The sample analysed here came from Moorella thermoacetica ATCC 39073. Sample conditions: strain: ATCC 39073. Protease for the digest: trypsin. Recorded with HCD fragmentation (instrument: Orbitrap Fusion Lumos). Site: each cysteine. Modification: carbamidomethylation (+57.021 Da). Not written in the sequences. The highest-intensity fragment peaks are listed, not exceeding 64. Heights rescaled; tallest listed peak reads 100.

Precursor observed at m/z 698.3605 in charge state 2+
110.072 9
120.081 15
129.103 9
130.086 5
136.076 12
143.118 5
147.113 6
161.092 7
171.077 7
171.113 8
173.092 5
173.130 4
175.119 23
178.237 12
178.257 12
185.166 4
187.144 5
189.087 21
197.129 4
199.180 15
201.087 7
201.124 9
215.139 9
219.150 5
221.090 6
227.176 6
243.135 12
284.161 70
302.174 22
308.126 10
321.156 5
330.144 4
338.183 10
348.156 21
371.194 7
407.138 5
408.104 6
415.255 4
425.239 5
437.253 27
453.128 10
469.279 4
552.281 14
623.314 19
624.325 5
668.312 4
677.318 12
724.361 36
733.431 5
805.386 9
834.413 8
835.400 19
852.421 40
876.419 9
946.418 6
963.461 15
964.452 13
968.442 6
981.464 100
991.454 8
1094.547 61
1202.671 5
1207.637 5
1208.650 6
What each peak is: y1 = 175.119, y2 = 338.183, y3 = 437.253, y4 = 552.281, y5 = 623.314, y6 = 724.361, y7 = 852.421, y8 = 981.464, y9 = 1094.547, y10 = 1207.637, b2 = 189.087, b3 = 302.174, b4 = 415.255, y2-NH3 = 321.156, y7-H2O = 834.413, y7-NH3 = 835.400, y8-H2O = 963.461, y8-NH3 = 964.452, b2-H2O = 171.077, b3-H2O = 284.161, a2 = 161.092, internal TA = 173.092, internal SI-CO = 173.130, internal II-CO = 199.180, internal SI = 201.124, internal IE-CO = 215.139, internal II = 227.176, internal IE = 243.135, internal IEQ = 371.194, Imm-Y = 136.076, y10 isotope = 1208.650
Top hit: TSIIEQTADVYR, 0.99
PTMs: none
Molecular formula: C60H98N16O22
Error: +1.6 ppm
Explained intensity: 71%
Observed mass: 1394.706 Da
Termini: one end was not made by the enzyme
Stretches of unproven order: T1-S2